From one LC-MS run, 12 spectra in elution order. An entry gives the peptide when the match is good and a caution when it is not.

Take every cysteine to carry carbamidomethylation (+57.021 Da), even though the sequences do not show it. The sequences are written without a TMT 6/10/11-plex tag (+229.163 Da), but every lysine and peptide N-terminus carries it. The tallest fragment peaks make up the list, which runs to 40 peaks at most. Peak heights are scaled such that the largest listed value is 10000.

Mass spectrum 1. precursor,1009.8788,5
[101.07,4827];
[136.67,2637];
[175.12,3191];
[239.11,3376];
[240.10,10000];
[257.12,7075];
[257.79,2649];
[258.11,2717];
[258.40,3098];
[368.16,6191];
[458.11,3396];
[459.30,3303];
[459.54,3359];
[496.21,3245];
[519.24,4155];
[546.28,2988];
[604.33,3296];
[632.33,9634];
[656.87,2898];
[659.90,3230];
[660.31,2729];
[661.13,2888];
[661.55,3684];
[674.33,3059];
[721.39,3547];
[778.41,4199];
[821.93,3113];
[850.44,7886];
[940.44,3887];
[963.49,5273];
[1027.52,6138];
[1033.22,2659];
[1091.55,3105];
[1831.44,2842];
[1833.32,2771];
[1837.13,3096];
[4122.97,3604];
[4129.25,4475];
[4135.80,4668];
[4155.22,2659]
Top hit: ECLPPKEENSGPEQQQQQEQQQQQQQQQEQHEQHSFR picked at isotope +1
Confidence: 80%
Fragment annotation:
[101.07,4827] [Q immonium];
[136.67,2637] [unknown];
[175.12,3191] [y1];
[239.11,3376] [unknown];
[240.10,10000] [internal-EQ-H2O];
[257.12,7075] [internal-QQ];
[257.79,2649] [unknown];
[258.11,2717] [internal-EQ];
[258.40,3098] [unknown];
[368.16,6191] [unknown];
[458.11,3396] [unknown];
[459.30,3303] [unknown];
[459.54,3359] [unknown];
[496.21,3245] [unknown];
[519.24,4155] [b2];
[546.28,2988] [y4];
[604.33,3296] [a3];
[632.33,9634] [b3];
[656.87,2898] [b7++];
[659.90,3230] [unknown];
[660.31,2729] [unknown];
[661.13,2888] [unknown];
[661.55,3684] [unknown];
[674.33,3059] [y5];
[721.39,3547] [b8++];
[778.41,4199] [b9++];
[821.93,3113] [b10++];
[850.44,7886] [b11++];
[940.44,3887] [y7];
[963.49,5273] [b13++];
[1027.52,6138] [b14++];
[1033.22,2659] [unknown];
[1091.55,3105] [b15++];
[1831.44,2842] [unknown];
[1833.32,2771] [unknown];
[1837.13,3096] [unknown];
[4122.97,3604] [unknown];
[4129.25,4475] [unknown];
[4135.80,4668] [unknown];
[4155.22,2659] [unknown]

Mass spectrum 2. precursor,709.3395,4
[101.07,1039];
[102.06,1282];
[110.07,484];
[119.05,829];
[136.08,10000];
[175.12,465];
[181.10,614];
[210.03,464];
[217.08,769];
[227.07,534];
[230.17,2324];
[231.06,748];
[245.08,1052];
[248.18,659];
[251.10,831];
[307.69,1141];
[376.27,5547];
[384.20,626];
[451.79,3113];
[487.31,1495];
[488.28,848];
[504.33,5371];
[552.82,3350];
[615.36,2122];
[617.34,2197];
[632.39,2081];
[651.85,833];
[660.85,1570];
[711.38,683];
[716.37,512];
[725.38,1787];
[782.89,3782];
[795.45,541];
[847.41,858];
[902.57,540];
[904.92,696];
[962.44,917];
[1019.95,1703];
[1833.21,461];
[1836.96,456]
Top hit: KSLDSDESEDEDDDYQQK picked at isotope +1
Confidence: 99%
Fragment annotation:
[101.07,1039] [Q immonium];
[102.06,1282] [E immonium];
[110.07,484] [unknown];
[119.05,829] [unknown];
[136.08,10000] [Y immonium];
[175.12,465] [unknown];
[181.10,614] [unknown];
[210.03,464] [unknown];
[217.08,769] [internal-ES];
[227.07,534] [internal-DE-H2O];
[230.17,2324] [intact tag];
[231.06,748] [internal-DD];
[245.08,1052] [internal-DE];
[248.18,659] [unknown];
[251.10,831] [unknown];
[307.69,1141] [unknown];
[376.27,5547] [y1];
[384.20,626] [unknown];
[451.79,3113] [b4++];
[487.31,1495] [y2-NH3];
[488.28,848] [unknown];
[504.33,5371] [y2];
[552.82,3350] [b6++];
[615.36,2122] [y3-NH3];
[617.34,2197] [b7++];
[632.39,2081] [y3];
[651.85,833] [b8-H2O++];
[660.85,1570] [b8++];
[711.38,683] [unknown];
[716.37,512] [b9-H2O++];
[725.38,1787] [b9++];
[782.89,3782] [b10++];
[795.45,541] [y4];
[847.41,858] [b11++];
[902.57,540] [b4];
[904.92,696] [b12++];
[962.44,917] [b13++];
[1019.95,1703] [b14++];
[1833.21,461] [unknown];
[1836.96,456] [unknown]

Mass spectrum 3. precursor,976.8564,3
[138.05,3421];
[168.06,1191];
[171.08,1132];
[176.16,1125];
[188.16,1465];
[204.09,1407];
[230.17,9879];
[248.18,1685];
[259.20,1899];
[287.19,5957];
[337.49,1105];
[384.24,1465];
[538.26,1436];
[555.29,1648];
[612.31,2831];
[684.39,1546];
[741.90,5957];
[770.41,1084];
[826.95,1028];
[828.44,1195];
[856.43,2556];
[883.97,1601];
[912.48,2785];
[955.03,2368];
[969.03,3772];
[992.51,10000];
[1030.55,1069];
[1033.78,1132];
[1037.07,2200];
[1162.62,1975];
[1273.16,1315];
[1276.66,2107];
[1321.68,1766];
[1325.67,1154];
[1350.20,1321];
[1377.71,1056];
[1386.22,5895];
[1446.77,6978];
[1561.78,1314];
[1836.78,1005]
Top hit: GPP(ox)GSAGSPGKDGLNGLP(ox)GPIGP(ox)P(ox)GPR
Confidence: 30%
Alternative assignments: GPP(ox)GSAGSPGKDGLNGLP(ox)GPIGPP(ox)GP(ox)R 30%
Fragment annotation under the best match:
[138.05,3421] [unknown];
[168.06,1191] [unknown];
[171.08,1132] [internal-P(ox)G];
[176.16,1125] [unknown];
[188.16,1465] [unknown];
[204.09,1407] [unknown];
[230.17,9879] [intact tag];
[248.18,1685] [unknown];
[259.20,1899] [a1];
[287.19,5957] [b1];
[337.49,1105] [unknown];
[384.24,1465] [b2];
[538.26,1436] [y5-NH3];
[555.29,1648] [y5];
[612.31,2831] [y6];
[684.39,1546] [b11++];
[741.90,5957] [b12++];
[770.41,1084] [b13++];
[826.95,1028] [b14++];
[828.44,1195] [a8];
[856.43,2556] [b8];
[883.97,1601] [b15++];
[912.48,2785] [b16++];
[955.03,2368] [unknown];
[969.03,3772] [b17++];
[992.51,10000] [y10];
[1030.55,1069] [unknown];
[1033.78,1132] [unknown];
[1037.07,2200] [y19++];
[1162.62,1975] [y12];
[1273.16,1315] [y25++];
[1276.66,2107] [y13];
[1321.68,1766] [y26++];
[1325.67,1154] [unknown];
[1350.20,1321] [unknown];
[1377.71,1056] [b26++];
[1386.22,5895] [unknown];
[1446.77,6978] [y15];
[1561.78,1314] [y16];
[1836.78,1005] [unknown]

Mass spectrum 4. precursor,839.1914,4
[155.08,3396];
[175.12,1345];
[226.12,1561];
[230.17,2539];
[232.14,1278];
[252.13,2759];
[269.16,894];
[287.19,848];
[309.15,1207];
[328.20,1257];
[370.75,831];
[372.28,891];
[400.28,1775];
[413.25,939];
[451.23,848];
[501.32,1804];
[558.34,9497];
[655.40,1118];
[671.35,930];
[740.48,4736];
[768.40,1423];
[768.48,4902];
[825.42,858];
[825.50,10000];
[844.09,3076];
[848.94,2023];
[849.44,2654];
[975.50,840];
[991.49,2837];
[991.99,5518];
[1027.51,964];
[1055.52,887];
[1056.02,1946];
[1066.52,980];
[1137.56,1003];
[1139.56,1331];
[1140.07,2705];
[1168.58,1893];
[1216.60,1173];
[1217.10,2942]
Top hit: GLTGPIGPP(ox)GPAGAP(ox)GDKGEAGPSGPP(ox)GPTGAR
Confidence: 25%
Alternative assignments: GLTGPIGPP(ox)GP(ox)AGAPGDKGEAGPSGPP(ox)GPTGAR 15%; GLTGPIGPPGPAGAP(ox)GDKGEAGP(ox)SGPP(ox)GPTGAR 15%; GLTGPIGP(ox)P(ox)GPAGAPGDKGEAGPSGPP(ox)GPTGAR 5%
Fragment annotation under the best match:
[155.08,3396] [internal-GP];
[175.12,1345] [y1];
[226.12,1561] [internal-GPA];
[230.17,2539] [intact tag];
[232.14,1278] [unknown];
[252.13,2759] [unknown];
[269.16,894] [unknown];
[287.19,848] [b1];
[309.15,1207] [unknown];
[328.20,1257] [unknown];
[370.75,831] [unknown];
[372.28,891] [a2];
[400.28,1775] [b2];
[413.25,939] [unknown];
[451.23,848] [unknown];
[501.32,1804] [b3];
[558.34,9497] [b4];
[655.40,1118] [b5];
[671.35,930] [y7];
[740.48,4736] [a6];
[768.40,1423] [y8];
[768.48,4902] [b6];
[825.42,858] [y9];
[825.50,10000] [b7];
[844.09,3076] [unknown];
[848.94,2023] [unknown];
[849.44,2654] [unknown];
[975.50,840] [unknown];
[991.49,2837] [y11-H2O];
[991.99,5518] [unknown];
[1027.51,964] [unknown];
[1055.52,887] [unknown];
[1056.02,1946] [unknown];
[1066.52,980] [y12];
[1137.56,1003] [y13];
[1139.56,1331] [unknown];
[1140.07,2705] [unknown];
[1168.58,1893] [unknown];
[1216.60,1173] [y25++];
[1217.10,2942] [y25++ M+1]

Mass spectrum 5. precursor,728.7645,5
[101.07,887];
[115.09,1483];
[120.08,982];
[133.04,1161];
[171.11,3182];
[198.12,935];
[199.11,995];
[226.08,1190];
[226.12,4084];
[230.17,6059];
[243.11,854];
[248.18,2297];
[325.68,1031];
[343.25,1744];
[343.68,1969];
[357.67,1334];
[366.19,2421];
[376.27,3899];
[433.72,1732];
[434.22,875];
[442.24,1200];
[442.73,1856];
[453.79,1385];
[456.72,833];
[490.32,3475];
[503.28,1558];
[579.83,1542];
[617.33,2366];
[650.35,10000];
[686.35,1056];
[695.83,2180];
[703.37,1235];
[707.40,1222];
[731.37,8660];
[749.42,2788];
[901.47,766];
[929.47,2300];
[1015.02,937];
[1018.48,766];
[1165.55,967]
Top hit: LCNNPTPQFGGKDCVGDVTENQVCNK picked at isotope +1
Confidence: 85%
Fragment annotation:
[101.07,887] [Q immonium];
[115.09,1483] [unknown];
[120.08,982] [F immonium];
[133.04,1161] [C(cam) immonium];
[171.11,3182] [internal-PT-CO];
[198.12,935] [internal-PQ-CO];
[199.11,995] [internal-PT];
[226.08,1190] [unknown];
[226.12,4084] [internal-PQ];
[230.17,6059] [intact tag];
[243.11,854] [internal-NQ];
[248.18,2297] [unknown];
[325.68,1031] [y3++];
[343.25,1744] [b1];
[343.68,1969] [unknown];
[357.67,1334] [unknown];
[366.19,2421] [unknown];
[376.27,3899] [y1];
[433.72,1732] [unknown];
[434.22,875] [unknown];
[442.24,1200] [unknown];
[442.73,1856] [unknown];
[453.79,1385] [unknown];
[456.72,833] [unknown];
[490.32,3475] [y2];
[503.28,1558] [b2];
[579.83,1542] [unknown];
[617.33,2366] [b3];
[650.35,10000] [y3];
[686.35,1056] [unknown];
[695.83,2180] [unknown];
[703.37,1235] [a4];
[707.40,1222] [unknown];
[731.37,8660] [b4];
[749.42,2788] [y4];
[901.47,766] [a6];
[929.47,2300] [b6];
[1015.02,937] [unknown];
[1018.48,766] [unknown];
[1165.55,967] [unknown]

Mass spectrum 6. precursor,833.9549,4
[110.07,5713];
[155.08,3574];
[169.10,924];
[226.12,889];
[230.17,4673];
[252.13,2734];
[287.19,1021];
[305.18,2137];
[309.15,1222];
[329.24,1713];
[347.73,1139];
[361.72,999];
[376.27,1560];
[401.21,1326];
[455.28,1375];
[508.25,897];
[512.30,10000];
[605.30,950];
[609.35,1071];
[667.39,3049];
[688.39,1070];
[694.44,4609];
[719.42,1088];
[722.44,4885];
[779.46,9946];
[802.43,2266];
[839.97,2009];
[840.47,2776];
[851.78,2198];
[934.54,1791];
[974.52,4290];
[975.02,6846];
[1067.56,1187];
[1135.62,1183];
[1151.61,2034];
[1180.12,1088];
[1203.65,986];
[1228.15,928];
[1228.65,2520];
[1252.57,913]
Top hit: GPAGPIGPPGPAGQPGDKGEGGSPGLPGIAGPR picked at isotope +2
Confidence: 90%
Fragment annotation:
[110.07,5713] [unknown];
[155.08,3574] [internal-GP];
[169.10,924] [internal-PA];
[226.12,889] [internal-QP];
[230.17,4673] [intact tag];
[252.13,2734] [internal-GPP];
[287.19,1021] [b1];
[305.18,2137] [unknown];
[309.15,1222] [internal-GPPG];
[329.24,1713] [unknown];
[347.73,1139] [unknown];
[361.72,999] [unknown];
[376.27,1560] [unknown];
[401.21,1326] [unknown];
[455.28,1375] [b3];
[508.25,897] [internal-PGPAGQ];
[512.30,10000] [b4];
[605.30,950] [unknown];
[609.35,1071] [b5];
[667.39,3049] [y7];
[688.39,1070] [unknown];
[694.44,4609] [a6];
[719.42,1088] [unknown];
[722.44,4885] [b6];
[779.46,9946] [b7];
[802.43,2266] [unknown];
[839.97,2009] [y16++];
[840.47,2776] [y16++ M+1];
[851.78,2198] [unknown];
[934.54,1791] [y10];
[974.52,4290] [y19++];
[975.02,6846] [y19++ M+1];
[1067.56,1187] [unknown];
[1135.62,1183] [y13];
[1151.61,2034] [unknown];
[1180.12,1088] [unknown];
[1203.65,986] [unknown];
[1228.15,928] [y25++];
[1228.65,2520] [y25++ M+1];
[1252.57,913] [unknown]

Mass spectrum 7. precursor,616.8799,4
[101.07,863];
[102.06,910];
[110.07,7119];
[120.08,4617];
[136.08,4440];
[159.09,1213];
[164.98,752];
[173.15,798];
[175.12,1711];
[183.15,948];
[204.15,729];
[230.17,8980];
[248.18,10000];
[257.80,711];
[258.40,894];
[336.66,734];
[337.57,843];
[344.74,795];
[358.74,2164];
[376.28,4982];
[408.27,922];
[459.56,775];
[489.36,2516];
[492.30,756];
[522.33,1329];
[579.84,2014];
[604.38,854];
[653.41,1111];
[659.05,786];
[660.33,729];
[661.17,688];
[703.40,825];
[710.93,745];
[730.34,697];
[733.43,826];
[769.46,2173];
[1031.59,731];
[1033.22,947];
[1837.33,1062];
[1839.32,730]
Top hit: KEVLDDLTKEDLK picked at isotope +2
Confidence: 99%
Fragment annotation:
[101.07,863] [unknown];
[102.06,910] [E immonium];
[110.07,7119] [unknown];
[120.08,4617] [unknown];
[136.08,4440] [unknown];
[159.09,1213] [unknown];
[164.98,752] [unknown];
[173.15,798] [unknown];
[175.12,1711] [unknown];
[183.15,948] [unknown];
[204.15,729] [unknown];
[230.17,8980] [intact tag];
[248.18,10000] [unknown];
[257.80,711] [unknown];
[258.40,894] [unknown];
[336.66,734] [unknown];
[337.57,843] [unknown];
[344.74,795] [unknown];
[358.74,2164] [b2++];
[376.28,4982] [y1];
[408.27,922] [b3++];
[459.56,775] [unknown];
[489.36,2516] [y2];
[492.30,756] [unknown];
[522.33,1329] [b5++];
[579.84,2014] [b6++];
[604.38,854] [y3];
[653.41,1111] [unknown];
[659.05,786] [unknown];
[660.33,729] [unknown];
[661.17,688] [unknown];
[703.40,825] [unknown];
[710.93,745] [unknown];
[730.34,697] [unknown];
[733.43,826] [y4];
[769.46,2173] [unknown];
[1031.59,731] [unknown];
[1033.22,947] [unknown];
[1837.33,1062] [unknown];
[1839.32,730] [unknown]

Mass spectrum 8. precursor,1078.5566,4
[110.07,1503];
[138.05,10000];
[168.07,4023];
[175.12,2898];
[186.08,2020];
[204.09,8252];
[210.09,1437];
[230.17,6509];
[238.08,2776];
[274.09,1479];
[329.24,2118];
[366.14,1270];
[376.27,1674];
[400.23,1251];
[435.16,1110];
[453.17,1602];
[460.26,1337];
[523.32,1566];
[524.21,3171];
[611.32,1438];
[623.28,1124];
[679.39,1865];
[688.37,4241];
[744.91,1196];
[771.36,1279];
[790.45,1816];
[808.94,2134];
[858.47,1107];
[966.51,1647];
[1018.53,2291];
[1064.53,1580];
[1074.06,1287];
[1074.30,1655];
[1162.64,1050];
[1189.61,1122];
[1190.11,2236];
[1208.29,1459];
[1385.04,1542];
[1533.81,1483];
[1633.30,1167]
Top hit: TEIDKPSQMQVTDVQDNSISVRW(ox)LPSTSPVTGYR picked at isotope +2
Confidence: 90%
Fragment annotation:
[110.07,1503] [unknown];
[138.05,10000] [unknown];
[168.07,4023] [unknown];
[175.12,2898] [y1];
[186.08,2020] [unknown];
[204.09,8252] [unknown];
[210.09,1437] [unknown];
[230.17,6509] [intact tag];
[238.08,2776] [unknown];
[274.09,1479] [unknown];
[329.24,2118] [unknown];
[366.14,1270] [unknown];
[376.27,1674] [unknown];
[400.23,1251] [unknown];
[435.16,1110] [unknown];
[453.17,1602] [unknown];
[460.26,1337] [b2];
[523.32,1566] [b5++];
[524.21,3171] [unknown];
[611.32,1438] [unknown];
[623.28,1124] [unknown];
[679.39,1865] [b8++];
[688.37,4241] [b4];
[744.91,1196] [b9++];
[771.36,1279] [unknown];
[790.45,1816] [unknown];
[808.94,2134] [b10++];
[858.47,1107] [b11++];
[966.51,1647] [b13++];
[1018.53,2291] [y18++];
[1064.53,1580] [y10];
[1074.06,1287] [unknown];
[1074.30,1655] [unknown];
[1162.64,1050] [unknown];
[1189.61,1122] [y21++];
[1190.11,2236] [y21++ M+1];
[1208.29,1459] [unknown];
[1385.04,1542] [unknown];
[1533.81,1483] [unknown];
[1633.30,1167] [unknown]

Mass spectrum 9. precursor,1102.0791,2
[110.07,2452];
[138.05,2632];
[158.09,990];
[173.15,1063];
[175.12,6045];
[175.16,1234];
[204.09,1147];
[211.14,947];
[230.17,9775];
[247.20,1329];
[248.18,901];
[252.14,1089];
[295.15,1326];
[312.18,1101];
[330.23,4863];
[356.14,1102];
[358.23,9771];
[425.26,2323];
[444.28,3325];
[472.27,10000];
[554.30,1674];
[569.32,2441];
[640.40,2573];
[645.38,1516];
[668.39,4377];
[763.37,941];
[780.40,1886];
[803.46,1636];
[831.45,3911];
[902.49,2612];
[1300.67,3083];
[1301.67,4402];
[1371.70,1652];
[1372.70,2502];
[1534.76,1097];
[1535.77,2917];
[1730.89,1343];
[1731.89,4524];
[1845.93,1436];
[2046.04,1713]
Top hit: QNPVYAPLYFPEELHR picked at isotope +1
Confidence: 99%
Fragment annotation:
[110.07,2452] [H immonium];
[138.05,2632] [unknown];
[158.09,990] [y1-NH3];
[173.15,1063] [unknown];
[175.12,6045] [y1];
[175.16,1234] [unknown];
[204.09,1147] [unknown];
[211.14,947] [internal-PL];
[230.17,9775] [intact tag];
[247.20,1329] [unknown];
[248.18,901] [unknown];
[252.14,1089] [unknown];
[295.15,1326] [y2-NH3];
[312.18,1101] [y2];
[330.23,4863] [a1];
[356.14,1102] [internal-PEE];
[358.23,9771] [b1];
[425.26,2323] [y3];
[444.28,3325] [a2];
[472.27,10000] [b2];
[554.30,1674] [y4];
[569.32,2441] [b3];
[640.40,2573] [a4];
[645.38,1516] [unknown];
[668.39,4377] [b4];
[763.37,941] [y6-NH3];
[780.40,1886] [y6];
[803.46,1636] [a5];
[831.45,3911] [b5];
[902.49,2612] [b6];
[1300.67,3083] [y10];
[1301.67,4402] [y10 M+1];
[1371.70,1652] [y11];
[1372.70,2502] [y11 M+1];
[1534.76,1097] [y12];
[1535.77,2917] [y12 M+1];
[1730.89,1343] [y14];
[1731.89,4524] [y14 M+1];
[1845.93,1436] [unknown];
[2046.04,1713] [unknown]

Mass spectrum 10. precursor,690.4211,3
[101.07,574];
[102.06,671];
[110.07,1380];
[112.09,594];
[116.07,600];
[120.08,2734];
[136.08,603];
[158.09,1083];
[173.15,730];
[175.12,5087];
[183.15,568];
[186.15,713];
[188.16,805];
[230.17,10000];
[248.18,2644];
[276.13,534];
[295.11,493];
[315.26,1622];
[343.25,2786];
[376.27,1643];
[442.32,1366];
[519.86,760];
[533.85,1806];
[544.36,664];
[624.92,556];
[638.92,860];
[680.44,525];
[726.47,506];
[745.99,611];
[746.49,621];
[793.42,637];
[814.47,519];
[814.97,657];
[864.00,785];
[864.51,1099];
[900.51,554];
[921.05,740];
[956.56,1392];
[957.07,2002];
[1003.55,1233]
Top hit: LVIN(-nh3)GKPITIFQER
Confidence: 40%
Fragment annotation:
[101.07,574] [Q immonium];
[102.06,671] [E immonium];
[110.07,1380] [unknown];
[112.09,594] [R-NH3 immonium];
[116.07,600] [unknown];
[120.08,2734] [F immonium];
[136.08,603] [unknown];
[158.09,1083] [y1-NH3];
[173.15,730] [unknown];
[175.12,5087] [y1];
[183.15,568] [unknown];
[186.15,713] [unknown];
[188.16,805] [unknown];
[230.17,10000] [intact tag];
[248.18,2644] [unknown];
[276.13,534] [internal-FQ];
[295.11,493] [unknown];
[315.26,1622] [a1];
[343.25,2786] [b1];
[376.27,1643] [unknown];
[442.32,1366] [b2];
[519.86,760] [unknown];
[533.85,1806] [b6++];
[544.36,664] [unknown];
[624.92,556] [unknown];
[638.92,860] [b8++];
[680.44,525] [b9-H2O++];
[726.47,506] [unknown];
[745.99,611] [b10++];
[746.49,621] [b10++ M+1];
[793.42,637] [y6];
[814.47,519] [y12++];
[814.97,657] [y12++ M+1];
[864.00,785] [y13++];
[864.51,1099] [y13++ M+1];
[900.51,554] [unknown];
[921.05,740] [unknown];
[956.56,1392] [unknown];
[957.07,2002] [unknown];
[1003.55,1233] [y8]

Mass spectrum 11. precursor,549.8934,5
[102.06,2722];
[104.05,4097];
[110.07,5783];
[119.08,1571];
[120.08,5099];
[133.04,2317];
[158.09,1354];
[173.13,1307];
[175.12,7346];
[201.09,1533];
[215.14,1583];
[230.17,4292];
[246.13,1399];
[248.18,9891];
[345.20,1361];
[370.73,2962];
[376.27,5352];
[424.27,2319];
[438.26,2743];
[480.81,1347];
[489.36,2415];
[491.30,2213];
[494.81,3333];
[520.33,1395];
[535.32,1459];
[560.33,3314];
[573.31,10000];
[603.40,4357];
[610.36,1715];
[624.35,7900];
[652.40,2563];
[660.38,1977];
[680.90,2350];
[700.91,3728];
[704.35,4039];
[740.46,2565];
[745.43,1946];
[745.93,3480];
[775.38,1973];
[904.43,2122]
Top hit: VEDMAELTCLNEASVLHNLK picked at isotope +1
Confidence: 90%
Fragment annotation:
[102.06,2722] [E immonium];
[104.05,4097] [M immonium];
[110.07,5783] [H immonium];
[119.08,1571] [unknown];
[120.08,5099] [unknown];
[133.04,2317] [C(cam) immonium];
[158.09,1354] [unknown];
[173.13,1307] [unknown];
[175.12,7346] [unknown];
[201.09,1533] [unknown];
[215.14,1583] [unknown];
[230.17,4292] [intact tag];
[246.13,1399] [unknown];
[248.18,9891] [unknown];
[345.20,1361] [unknown];
[370.73,2962] [y4++];
[376.27,5352] [y1];
[424.27,2319] [unknown];
[438.26,2743] [unknown];
[480.81,1347] [unknown];
[489.36,2415] [y2];
[491.30,2213] [unknown];
[494.81,3333] [unknown];
[520.33,1395] [y7++];
[535.32,1459] [unknown];
[560.33,3314] [unknown];
[573.31,10000] [b3];
[603.40,4357] [y3];
[610.36,1715] [unknown];
[624.35,7900] [unknown];
[652.40,2563] [unknown];
[660.38,1977] [unknown];
[680.90,2350] [unknown];
[700.91,3728] [unknown];
[704.35,4039] [b4];
[740.46,2565] [y4];
[745.43,1946] [unknown];
[745.93,3480] [unknown];
[775.38,1973] [b5];
[904.43,2122] [b6]

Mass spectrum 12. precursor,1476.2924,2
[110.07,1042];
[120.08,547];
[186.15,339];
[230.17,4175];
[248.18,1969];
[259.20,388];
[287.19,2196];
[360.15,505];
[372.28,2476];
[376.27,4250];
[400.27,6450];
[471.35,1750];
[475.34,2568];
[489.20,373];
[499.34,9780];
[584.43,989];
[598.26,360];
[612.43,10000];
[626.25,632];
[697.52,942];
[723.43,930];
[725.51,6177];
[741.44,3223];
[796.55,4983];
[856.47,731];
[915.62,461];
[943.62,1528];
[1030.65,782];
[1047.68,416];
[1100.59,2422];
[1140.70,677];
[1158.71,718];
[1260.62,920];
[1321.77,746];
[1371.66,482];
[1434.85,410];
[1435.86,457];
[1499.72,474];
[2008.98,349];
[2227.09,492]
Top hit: GLVLIAFSQYLQQCPFDEHVK picked at isotope +1
Confidence: 40%
Alternative assignments: GLVLIAFSQYLQ(deam)QCPFDEHVK 40%; GLVLIAFSQYLQQ(deam)CPFDEHVK 10%
Fragment annotation under the best match:
[110.07,1042] [H immonium];
[120.08,547] [F immonium];
[186.15,339] [unknown];
[230.17,4175] [intact tag];
[248.18,1969] [unknown];
[259.20,388] [a1];
[287.19,2196] [b1];
[360.15,505] [internal-PFD];
[372.28,2476] [a2];
[376.27,4250] [y1];
[400.27,6450] [b2];
[471.35,1750] [a3];
[475.34,2568] [y2];
[489.20,373] [internal-PFDE];
[499.34,9780] [b3];
[584.43,989] [a4];
[598.26,360] [unknown];
[612.43,10000] [b4];
[626.25,632] [internal-PFDEH];
[697.52,942] [a5];
[723.43,930] [y4-H2O];
[725.51,6177] [b5];
[741.44,3223] [y4];
[796.55,4983] [b6];
[856.47,731] [y5];
[915.62,461] [a7];
[943.62,1528] [b7];
[1030.65,782] [b8];
[1047.68,416] [unknown];
[1100.59,2422] [y7];
[1140.70,677] [b9-H2O];
[1158.71,718] [b9];
[1260.62,920] [y8];
[1321.77,746] [b10];
[1371.66,482] [y9-NH3];
[1434.85,410] [b11];
[1435.86,457] [b11 M+1];
[1499.72,474] [y10-NH3];
[2008.98,349] [unknown];
[2227.09,492] [unknown]

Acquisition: Biological source: Mus musculus. Primary mouse lung fibroblasts were adapted for two weeks to different temperatures and medium osmolarities to study proteome and phosphoproteome adaptation to changes in water potential. Ten samples (five conditions in duplicate) were TMT-labelled, pooled and fractionated. Experimental condition: material: primary lung fibroblasts; tmt channels: control, hypoosmotic, hyperosmotic, low temperature, high temperature (duplicates) mixed in one run. Enzyme used for proteolysis: trypsin. Mass spectrometer: Q Exactive. Fragmentation method: HCD.